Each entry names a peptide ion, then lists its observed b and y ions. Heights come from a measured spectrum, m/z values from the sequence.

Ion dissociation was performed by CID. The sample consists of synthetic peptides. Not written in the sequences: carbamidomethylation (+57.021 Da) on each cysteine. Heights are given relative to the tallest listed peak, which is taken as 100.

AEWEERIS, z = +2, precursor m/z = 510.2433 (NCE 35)
[201.087, 25] = b2; [219.134, 6] = y2; [317.164, 2] = y5(2+); [375.235, 11] = y3; [387.166, 13] = b3; [401.180, 31] = b6(2+); [410.203, 100] = y6(2+); [457.722, 42] = b7(2+)
[474.725, 13] = y7(2+); [504.278, 20] = y4; [516.209, 2] = b4; [633.320, 29] = y5; [645.251, 5] = b5; [801.353, 29] = b6; [819.400, 66] = y6; [914.437, 16] = b7

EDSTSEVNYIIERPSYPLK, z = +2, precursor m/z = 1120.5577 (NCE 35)
[357.250, 5] = y3; [520.313, 2] = y4; [649.231, 1] = b6; [704.398, 16] = y6; [746.912, 4] = y12(2+); [748.300, 2] = b7; [796.446, 5] = y13(2+); [860.499, 36] = y7
[862.342, 5] = b8; [904.483, 6] = y15(2+); [942.437, 2] = b16(2+); [955.007, 5] = y16(2+); [989.541, 30] = y8; [990.963, 14] = b17(2+); [998.523, 100] = y17(2+); [1025.406, 6] = b9
[1047.505, 5] = b18(2+); [1056.036, 17] = y18(2+); [1102.625, 81] = y9; [1138.490, 3] = b10; [1215.710, 22] = y10; [1251.574, 3] = b11; [1378.773, 14] = y11; [1380.617, 4] = b12
[1492.816, 25] = y12; [1536.718, 18] = b13; [1591.884, 11] = y13; [1720.927, 4] = y14; [1807.959, 2] = y15; [1883.866, 16] = b16

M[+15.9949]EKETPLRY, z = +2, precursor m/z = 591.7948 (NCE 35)
[182.081, 1] = y1; [274.663, 3] = y4(2+); [277.085, 12] = b2; [325.187, 1] = y5(2+); [338.182, 8] = y2; [405.180, 10] = b3; [423.207, 2] = b7(2+); [451.266, 7] = y3
[453.756, 47] = y7(2+); [501.258, 50] = b8(2+); [518.277, 4] = y8(2+); [534.223, 27] = b4; [548.319, 65] = y4; [635.271, 16] = b5; [649.367, 73] = y5; [732.323, 2] = b6
[778.409, 100] = y6; [845.407, 2] = b7; [906.504, 34] = y7; [1001.508, 1] = b8; [1035.547, 3] = y8